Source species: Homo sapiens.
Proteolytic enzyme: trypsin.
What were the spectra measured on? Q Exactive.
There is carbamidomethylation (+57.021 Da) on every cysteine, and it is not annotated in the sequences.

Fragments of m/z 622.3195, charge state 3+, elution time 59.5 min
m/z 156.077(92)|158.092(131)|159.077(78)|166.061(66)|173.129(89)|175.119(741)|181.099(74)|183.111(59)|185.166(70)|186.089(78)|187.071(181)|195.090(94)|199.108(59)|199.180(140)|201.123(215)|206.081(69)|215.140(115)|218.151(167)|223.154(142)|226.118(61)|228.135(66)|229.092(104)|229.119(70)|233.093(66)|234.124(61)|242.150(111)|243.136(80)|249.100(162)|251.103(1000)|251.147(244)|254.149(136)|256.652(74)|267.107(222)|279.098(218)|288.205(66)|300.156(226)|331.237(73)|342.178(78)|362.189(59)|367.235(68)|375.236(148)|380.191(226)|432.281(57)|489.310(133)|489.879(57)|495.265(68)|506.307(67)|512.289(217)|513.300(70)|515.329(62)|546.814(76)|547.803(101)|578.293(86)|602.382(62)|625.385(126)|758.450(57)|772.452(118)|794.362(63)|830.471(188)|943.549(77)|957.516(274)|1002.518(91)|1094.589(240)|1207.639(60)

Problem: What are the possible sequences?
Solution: {"DYIEHLHGQFLHSLR": "99%"}

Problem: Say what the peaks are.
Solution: y1-NH3 (158.092); internal-SL-CO (173.129); y1 (175.119); internal-SL-H2O (183.111); internal-GQ (186.089); internal-HG (195.090); internal-SL (201.123); internal-IE-CO (215.140); internal-IE (243.136); internal-EH-H2O (249.100); a2 (251.103); y4++ (256.652); internal-EH (267.107); b2 (279.098); y2 (288.205); y3 (375.236); internal-IEH (380.191); y4-NH3 (495.265); y4 (512.289); y9++ (547.803); y5 (625.385); y6 (772.452); y8 (957.516); y9 (1094.589)
Probably mixed in: ADLINNLGTIAK (2+), giving b2 (187.071); y2 (218.151); b3 (300.156); y3 (331.237); y4 (432.281); y8 (830.471)